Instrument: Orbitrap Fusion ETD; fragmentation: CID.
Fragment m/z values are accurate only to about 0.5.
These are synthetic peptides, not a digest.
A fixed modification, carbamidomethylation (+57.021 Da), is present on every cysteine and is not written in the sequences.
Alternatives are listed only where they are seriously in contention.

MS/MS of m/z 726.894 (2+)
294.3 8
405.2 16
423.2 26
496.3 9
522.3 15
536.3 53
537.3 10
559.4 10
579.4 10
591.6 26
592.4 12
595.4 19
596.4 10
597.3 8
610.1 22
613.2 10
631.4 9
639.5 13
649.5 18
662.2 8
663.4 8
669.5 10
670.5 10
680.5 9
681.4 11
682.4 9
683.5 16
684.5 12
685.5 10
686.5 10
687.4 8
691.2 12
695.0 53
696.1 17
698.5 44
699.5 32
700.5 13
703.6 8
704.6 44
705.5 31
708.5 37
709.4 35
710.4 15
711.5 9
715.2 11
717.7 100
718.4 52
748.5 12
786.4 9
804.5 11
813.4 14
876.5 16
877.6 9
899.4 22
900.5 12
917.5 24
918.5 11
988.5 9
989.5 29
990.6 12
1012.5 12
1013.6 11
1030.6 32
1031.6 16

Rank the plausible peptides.
SFTGALQVLIEM(ox)K (prob. 0.99)

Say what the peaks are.
294.3: y2, 423.2: y3, 536.3: y4, 649.5: y5, 748.5: y6, 876.5: y7, 989.5: y8, 683.5: y12(2+), 804.5: b8, 917.5: b9, 1030.6: b10, 405.2: y3-H2O, 631.4: y5-H2O, 786.4: b8-H2O, 899.4: b9-H2O, 1012.5: b10-H2O, 559.4: y10(2+) or b6-H2O, 717.7: parent-H2O(2+), 537.3: y4+i, 877.6: y7+i, 918.5: b9+i, 990.6: y8+i, 1031.6: b10+i

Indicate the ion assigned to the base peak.
The signal at m/z 717.7 corresponds to parent-H2O(2+), namely the whole peptide after loss of water.

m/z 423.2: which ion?
m/z 423.2 = y3; the last 3 residues (EMK), charge 1+.

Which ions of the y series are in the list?
y2, y3, y4, y5, y6, y7, y8 and y12.